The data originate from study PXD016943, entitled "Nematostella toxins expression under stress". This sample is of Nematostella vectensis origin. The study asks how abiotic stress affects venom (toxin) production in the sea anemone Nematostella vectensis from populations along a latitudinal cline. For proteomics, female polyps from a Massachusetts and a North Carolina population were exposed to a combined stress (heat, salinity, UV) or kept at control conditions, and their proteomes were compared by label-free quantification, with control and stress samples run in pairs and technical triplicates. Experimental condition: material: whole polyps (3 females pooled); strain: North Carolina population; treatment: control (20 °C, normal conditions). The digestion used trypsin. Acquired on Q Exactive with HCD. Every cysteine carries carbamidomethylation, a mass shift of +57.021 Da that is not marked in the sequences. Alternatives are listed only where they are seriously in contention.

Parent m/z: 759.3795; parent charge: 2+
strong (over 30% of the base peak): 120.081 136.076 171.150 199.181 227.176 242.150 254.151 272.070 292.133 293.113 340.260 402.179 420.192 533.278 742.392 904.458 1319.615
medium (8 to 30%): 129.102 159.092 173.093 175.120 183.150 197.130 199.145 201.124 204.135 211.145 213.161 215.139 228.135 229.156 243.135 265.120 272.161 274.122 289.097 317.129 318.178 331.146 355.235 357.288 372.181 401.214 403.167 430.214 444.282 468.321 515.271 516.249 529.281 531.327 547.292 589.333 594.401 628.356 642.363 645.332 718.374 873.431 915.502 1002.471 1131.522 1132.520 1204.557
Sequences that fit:
1. VVDGGWWEGTLNGK (99%)
PTMs: none | Elemental formula: C69H100N18O21 | Precursor error: +8.8 ppm | Intensity explained: 17% | Cleavages seen: 6 of 13 | Protein's organism: Nematostella vectensis | Neutral mass: 1516.744 Da | Residues the ladder does not order: D3-W6, G9-L11, G13-K14
Matched peaks: 129.102 is y1-H2O | 159.092 is Imm-W | 171.150 is a2 | 199.145 is b2 | 204.135 is y2 | 318.178 is y3 | 589.333 is y6 | 718.374 is y7 | 904.458 is y8 | 1319.615 is y12